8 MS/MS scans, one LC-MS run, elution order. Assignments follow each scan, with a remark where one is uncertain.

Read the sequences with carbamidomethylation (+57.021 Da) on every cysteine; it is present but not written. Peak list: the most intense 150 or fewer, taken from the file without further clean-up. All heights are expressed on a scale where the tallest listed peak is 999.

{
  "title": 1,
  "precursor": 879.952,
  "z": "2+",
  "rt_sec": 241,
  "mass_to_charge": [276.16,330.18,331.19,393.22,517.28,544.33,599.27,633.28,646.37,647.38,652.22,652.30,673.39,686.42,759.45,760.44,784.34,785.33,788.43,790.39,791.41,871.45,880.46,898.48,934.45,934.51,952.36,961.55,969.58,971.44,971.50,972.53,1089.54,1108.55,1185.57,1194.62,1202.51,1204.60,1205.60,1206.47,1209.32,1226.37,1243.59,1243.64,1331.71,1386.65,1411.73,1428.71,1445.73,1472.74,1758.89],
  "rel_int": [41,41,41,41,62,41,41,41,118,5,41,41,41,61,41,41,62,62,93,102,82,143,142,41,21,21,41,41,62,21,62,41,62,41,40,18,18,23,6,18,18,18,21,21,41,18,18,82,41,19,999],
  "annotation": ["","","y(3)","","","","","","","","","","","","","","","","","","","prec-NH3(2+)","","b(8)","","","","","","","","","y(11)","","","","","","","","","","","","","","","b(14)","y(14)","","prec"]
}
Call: NKANNKEVSAPSSTPSK
Match probability: 90%
Modified residues: none
Share of listed intensity explained: 43%
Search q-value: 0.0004

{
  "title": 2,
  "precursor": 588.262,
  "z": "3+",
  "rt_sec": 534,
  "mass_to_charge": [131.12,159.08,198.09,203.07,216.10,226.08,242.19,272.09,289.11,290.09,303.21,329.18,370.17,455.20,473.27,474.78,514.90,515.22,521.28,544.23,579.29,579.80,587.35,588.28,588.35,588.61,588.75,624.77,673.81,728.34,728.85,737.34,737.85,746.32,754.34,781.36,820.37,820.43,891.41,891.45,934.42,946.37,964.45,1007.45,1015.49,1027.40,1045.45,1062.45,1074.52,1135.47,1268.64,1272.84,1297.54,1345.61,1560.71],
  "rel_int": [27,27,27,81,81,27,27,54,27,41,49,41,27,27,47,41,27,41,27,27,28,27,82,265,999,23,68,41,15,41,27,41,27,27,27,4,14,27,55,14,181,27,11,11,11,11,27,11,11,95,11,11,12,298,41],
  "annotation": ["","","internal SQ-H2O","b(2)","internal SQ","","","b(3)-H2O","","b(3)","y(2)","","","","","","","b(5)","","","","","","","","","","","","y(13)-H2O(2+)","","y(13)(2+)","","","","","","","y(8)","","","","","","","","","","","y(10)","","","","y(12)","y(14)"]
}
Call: DSSQPLEDGESEADKR
Match probability: 90%
Modified residues: none
Share of listed intensity explained: 28%
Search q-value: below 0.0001

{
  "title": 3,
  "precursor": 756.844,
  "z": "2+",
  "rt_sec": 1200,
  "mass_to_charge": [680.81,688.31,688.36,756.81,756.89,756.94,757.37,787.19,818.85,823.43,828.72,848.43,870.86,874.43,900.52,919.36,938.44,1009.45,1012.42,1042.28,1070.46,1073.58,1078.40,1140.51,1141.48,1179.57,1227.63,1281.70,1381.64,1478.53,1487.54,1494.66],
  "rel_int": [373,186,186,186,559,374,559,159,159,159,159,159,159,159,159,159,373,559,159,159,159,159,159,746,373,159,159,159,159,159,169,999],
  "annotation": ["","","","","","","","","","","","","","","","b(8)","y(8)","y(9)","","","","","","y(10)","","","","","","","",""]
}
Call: QMIMADNDSFNVK
Match probability: 90%
Modified residues: none
Share of listed intensity explained: 21%
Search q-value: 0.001

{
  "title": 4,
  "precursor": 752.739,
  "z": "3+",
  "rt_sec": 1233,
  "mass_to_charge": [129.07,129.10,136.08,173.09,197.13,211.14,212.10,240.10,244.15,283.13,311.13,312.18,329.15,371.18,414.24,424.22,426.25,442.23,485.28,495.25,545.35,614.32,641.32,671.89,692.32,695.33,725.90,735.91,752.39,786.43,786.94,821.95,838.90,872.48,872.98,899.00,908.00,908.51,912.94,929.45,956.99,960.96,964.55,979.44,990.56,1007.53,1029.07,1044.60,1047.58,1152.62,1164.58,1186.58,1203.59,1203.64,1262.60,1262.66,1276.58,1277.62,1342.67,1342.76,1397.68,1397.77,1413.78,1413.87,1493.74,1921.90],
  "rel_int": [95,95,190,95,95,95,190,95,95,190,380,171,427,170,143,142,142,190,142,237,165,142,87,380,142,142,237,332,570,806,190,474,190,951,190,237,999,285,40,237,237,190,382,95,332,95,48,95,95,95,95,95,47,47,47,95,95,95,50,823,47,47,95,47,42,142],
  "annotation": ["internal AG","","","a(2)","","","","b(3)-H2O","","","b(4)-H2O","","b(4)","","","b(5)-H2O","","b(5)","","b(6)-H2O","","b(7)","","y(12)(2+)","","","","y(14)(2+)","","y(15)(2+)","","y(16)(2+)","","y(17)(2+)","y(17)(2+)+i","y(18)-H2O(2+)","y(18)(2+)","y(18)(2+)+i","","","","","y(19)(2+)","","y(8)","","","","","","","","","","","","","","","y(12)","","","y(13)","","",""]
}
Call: EAGAIATATGAPAALSHHEVLLR
Match probability: 90%
Modified residues: none
Share of listed intensity explained: 59%
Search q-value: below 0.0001

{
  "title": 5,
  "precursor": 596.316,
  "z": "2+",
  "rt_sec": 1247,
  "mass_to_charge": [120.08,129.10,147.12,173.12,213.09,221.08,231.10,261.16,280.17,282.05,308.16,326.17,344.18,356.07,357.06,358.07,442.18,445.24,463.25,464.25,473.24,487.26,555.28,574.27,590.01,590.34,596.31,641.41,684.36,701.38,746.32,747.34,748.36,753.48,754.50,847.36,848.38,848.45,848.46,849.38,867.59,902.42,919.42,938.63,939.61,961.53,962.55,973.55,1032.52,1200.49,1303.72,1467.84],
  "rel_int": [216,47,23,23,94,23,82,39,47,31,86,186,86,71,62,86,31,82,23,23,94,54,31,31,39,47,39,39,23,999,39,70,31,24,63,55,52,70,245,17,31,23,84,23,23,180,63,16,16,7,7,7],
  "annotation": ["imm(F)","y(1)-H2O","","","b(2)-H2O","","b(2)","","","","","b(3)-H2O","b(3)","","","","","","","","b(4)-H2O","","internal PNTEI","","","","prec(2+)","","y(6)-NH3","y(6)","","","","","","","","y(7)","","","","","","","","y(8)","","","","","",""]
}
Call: ETLFPNTEIK
Match probability: 90%
Modified residues: none
Share of listed intensity explained: 55%
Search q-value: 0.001

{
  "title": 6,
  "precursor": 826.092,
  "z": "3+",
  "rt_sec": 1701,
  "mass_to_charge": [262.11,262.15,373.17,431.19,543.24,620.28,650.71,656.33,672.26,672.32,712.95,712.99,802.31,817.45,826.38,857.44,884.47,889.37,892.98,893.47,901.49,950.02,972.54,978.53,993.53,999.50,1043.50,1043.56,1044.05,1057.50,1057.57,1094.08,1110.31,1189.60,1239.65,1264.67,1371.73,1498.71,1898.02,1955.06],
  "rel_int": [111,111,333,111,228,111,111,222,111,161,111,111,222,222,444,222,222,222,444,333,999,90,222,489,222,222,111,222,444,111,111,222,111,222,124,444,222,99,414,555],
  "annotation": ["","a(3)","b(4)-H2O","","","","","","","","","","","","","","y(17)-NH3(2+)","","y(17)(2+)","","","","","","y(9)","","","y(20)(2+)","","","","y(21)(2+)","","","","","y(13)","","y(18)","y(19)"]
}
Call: STTTMGLTQALGAHLGYNSIANVR
Match probability: 90%
Modified residues: none
Share of listed intensity explained: 30%
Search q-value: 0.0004

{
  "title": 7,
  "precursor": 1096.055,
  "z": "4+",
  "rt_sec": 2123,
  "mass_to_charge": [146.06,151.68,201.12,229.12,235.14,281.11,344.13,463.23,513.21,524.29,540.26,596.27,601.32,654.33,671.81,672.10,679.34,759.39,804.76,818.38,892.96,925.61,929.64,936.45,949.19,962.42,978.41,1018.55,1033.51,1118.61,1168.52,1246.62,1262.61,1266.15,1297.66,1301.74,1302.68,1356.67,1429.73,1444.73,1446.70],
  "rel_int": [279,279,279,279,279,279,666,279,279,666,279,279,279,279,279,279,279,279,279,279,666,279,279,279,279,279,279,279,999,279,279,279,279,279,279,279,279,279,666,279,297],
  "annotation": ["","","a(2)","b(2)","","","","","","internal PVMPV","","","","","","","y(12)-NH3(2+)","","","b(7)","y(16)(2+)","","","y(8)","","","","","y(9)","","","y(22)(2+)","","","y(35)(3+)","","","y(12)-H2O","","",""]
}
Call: VEDFPVMPVEIHNIGLVPANFYDKNPALDIPQANNTFNK
Match probability: 60%
Other possibilities: none of these (confidence 40%)

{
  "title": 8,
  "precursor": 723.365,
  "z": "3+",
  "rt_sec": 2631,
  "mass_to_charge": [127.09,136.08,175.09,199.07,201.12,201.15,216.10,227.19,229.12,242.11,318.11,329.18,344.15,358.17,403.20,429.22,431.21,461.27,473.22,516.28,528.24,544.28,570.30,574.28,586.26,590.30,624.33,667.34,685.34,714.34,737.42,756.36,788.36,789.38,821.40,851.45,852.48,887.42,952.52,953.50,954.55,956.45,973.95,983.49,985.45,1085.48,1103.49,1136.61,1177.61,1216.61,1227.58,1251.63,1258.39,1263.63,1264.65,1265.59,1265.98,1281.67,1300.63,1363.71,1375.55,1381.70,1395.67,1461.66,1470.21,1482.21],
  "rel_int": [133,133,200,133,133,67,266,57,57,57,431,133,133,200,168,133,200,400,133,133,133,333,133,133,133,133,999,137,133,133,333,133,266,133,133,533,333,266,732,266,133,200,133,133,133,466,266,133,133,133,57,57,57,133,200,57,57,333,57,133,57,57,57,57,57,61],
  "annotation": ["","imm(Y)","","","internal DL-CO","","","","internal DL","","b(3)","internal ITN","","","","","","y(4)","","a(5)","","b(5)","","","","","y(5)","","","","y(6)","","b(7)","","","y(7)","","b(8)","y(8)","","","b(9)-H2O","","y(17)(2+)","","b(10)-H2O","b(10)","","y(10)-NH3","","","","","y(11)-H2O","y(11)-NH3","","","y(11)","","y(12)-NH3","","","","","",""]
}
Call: AMDLLDEVSEITNIYTNVK
Match probability: 99%
Modified residues: none
Share of listed intensity explained: 56%
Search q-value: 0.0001

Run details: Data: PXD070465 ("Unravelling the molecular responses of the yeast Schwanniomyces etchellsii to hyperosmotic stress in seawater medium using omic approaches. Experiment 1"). Proteolysis: trypsin. The instrument in this experiment was TripleTOF 6600+.